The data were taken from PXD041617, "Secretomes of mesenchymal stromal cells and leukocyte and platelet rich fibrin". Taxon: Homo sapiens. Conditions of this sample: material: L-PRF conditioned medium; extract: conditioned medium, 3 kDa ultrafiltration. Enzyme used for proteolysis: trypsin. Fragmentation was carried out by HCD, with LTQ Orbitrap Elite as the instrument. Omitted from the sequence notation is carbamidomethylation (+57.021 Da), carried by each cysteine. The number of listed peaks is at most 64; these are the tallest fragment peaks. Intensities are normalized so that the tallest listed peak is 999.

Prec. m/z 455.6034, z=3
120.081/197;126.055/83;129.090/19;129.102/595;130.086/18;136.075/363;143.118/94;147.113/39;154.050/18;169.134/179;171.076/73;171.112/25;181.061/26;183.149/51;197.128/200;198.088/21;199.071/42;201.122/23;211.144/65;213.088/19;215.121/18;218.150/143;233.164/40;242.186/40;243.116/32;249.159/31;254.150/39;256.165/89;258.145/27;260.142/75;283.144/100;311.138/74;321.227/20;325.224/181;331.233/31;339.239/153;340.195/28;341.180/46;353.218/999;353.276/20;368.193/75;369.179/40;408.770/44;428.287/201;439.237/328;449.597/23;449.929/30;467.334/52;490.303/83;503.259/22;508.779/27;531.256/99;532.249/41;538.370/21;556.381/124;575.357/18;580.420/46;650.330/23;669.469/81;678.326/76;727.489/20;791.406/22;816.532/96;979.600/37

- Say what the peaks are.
  136.075 immonium Y, 428.287 y4, 120.081 immonium F, 339.239 IKP internal, 218.150 y2, 556.381 y5, 531.256 b5-18, 816.532 y7, 490.303 y8^2+, 669.469 y6, 678.326 b6-18, 368.193 b4-18, 467.334 KPLK internal, 408.770 y7^2+, 199.071 b2-17, 369.179 b4-17, 979.600 y8, 331.233 y3, 449.929 parent-17^3+, 508.779 b9-18^2+, 258.145 SGL internal, 449.597 parent-18^3+, 201.122 y2-17, 791.406 b7-18, 198.088 b2-18, 575.357 y10^2+

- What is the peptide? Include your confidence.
  * QSGLYFIKPLKA	confident, 99%

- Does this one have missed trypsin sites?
  No cut occurred after K11, so the count is 1.

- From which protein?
  Fibrinogen gamma chain (FGG, P02679), residues 189 to 200.

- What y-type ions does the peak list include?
  y2, y3, y4, y5, y6, y7, y8 and y10.

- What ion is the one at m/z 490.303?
  Ion: y8^2+. m/z: 490.303. Corresponds to the last 8 residues (YFIKPLKA), charge 2+.